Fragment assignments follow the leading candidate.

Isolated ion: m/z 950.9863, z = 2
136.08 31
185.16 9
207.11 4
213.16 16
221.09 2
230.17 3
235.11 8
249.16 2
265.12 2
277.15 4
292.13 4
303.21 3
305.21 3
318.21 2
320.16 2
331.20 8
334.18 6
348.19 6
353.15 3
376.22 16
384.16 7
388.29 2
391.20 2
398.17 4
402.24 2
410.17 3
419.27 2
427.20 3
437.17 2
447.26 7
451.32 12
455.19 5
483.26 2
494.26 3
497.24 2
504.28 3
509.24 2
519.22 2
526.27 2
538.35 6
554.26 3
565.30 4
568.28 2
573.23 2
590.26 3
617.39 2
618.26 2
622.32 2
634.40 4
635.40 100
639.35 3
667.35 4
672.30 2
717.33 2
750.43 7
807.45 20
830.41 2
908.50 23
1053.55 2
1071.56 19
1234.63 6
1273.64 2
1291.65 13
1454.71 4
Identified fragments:
y(1): 451.32
y(2): 538.35
y(3): 635.40
y(4): 750.43
y(5): 807.45
y(6): 908.50
y(7): 1071.56
y(8): 1234.63
y(9): 1291.65
y(10): 1454.71
b(2): 213.16
b(3): 376.22
b(4): 447.26
b(6): 667.35
b(7): 830.41
y(3)-H2O: 617.39
y(7)-H2O: 1053.55
y(9)-H2O: 1273.64
a(2): 185.16
a(4): 419.27
a(6): 639.35
internal YA-CO: 207.11
internal YG: 221.09
internal YA: 235.11
internal LY-CO: 249.16
internal YT: 265.12
internal LY: 277.15
internal AYG: 292.13
internal LYA: 348.19
internal YGY: 384.16
internal YAY: 398.17
internal YTGD: 437.17
internal YAYG: 455.19
imm. Y: 136.08
whole tag: 305.21
Leading candidate: VLYAYGYYTGDPSK[TMTpro] (prob. 99%)
PTMs: a TMTpro tag on K14
Chemical formula: C84[13C]7H130N16[15N]2O26
Precursor mass error: +0.1 ppm
Share of listed intensity explained: 82%
Bond coverage: 12 of 13
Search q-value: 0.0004
Measured neutral mass: 1899.958 Da

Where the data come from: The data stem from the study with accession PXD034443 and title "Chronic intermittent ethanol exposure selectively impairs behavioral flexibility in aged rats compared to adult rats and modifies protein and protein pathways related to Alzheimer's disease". The origin of the sample is Rattus norvegicus. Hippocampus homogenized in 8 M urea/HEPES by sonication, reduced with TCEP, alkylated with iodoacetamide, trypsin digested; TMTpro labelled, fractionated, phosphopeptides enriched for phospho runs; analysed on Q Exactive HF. Experimental condition: material: hippocampus; time: young adult (8 weeks old at start); tmt mix: ethanol gavage and water gavage rats; fraction: 4. Proteins were digested with trypsin. Source instrument: Q Exactive HF.